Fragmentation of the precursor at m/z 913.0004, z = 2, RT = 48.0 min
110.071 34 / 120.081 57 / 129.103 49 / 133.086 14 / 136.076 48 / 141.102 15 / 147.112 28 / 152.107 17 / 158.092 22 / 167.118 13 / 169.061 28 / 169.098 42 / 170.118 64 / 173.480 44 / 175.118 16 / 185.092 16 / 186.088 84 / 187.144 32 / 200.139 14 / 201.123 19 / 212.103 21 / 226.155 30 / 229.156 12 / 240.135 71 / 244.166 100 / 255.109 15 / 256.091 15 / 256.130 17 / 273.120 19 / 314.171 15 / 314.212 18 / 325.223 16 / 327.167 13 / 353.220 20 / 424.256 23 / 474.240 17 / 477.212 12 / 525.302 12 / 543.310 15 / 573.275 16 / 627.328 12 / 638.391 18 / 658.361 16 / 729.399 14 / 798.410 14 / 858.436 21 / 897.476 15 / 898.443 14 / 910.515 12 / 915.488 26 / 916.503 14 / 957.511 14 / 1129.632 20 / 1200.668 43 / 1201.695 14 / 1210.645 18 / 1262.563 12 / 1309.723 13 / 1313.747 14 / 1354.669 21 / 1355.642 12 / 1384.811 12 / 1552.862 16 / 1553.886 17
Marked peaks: 147.112 -> y1 +K, 244.166 -> y2 +P, 543.310 -> y5 +AEV, 915.488 -> y8 +C[+57.0215]VL, 1129.632 -> y9 +K[+86.0368], 1200.668 -> y10 +A, 1313.747 -> y11 +L, 1384.811 -> y12 +A, 1552.862 -> y14 +PA, 186.088 -> b2 +NA, 273.120 -> b3 +S, 910.515 -> b9, 129.103 -> y1-18, 226.155 -> y2-18, 325.223 -> y3-18, 525.302 -> y5-18, 638.391 -> y6-18, 897.476 -> y8-18, 169.061 -> b2-17, 255.109 -> b3-18, 256.091 -> b3-17, 158.092 -> a2, 240.135 -> PAA internal, 256.130 -> ASP internal, 314.171 -> LAE internal, 327.167 -> ASPA internal, 353.220 -> PAAL internal, 424.256 -> PAALA internal, 474.240 -> K[+86.0368]C[+57.0215]V internal
Leading candidate: NASPAALAK[+86.0368]C[+57.0215]VLAEVPK 90%
Modified residues: hydroxyisobutyrylation on K9 and carbamidomethylation on C10
Calculated monoisotopic mass: 1823.9815 Da
Intensity explained: 51%
Bonds covered: 10 of 16
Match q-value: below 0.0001
Protein match: Copine-7 (Cpne7, Q0VE82)
Protein's organism: Mus musculus
Observed mass: 1823.986 Da
Order not shown by the fragments: N1-A2, P4-A5, C10-L12, A13-V15

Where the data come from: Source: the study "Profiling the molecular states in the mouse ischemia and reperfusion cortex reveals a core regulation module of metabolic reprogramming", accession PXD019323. Sample: Mus musculus. Protein digestion was performed with trypsin. Instrument = Q Exactive Plus; fragmentation = HCD.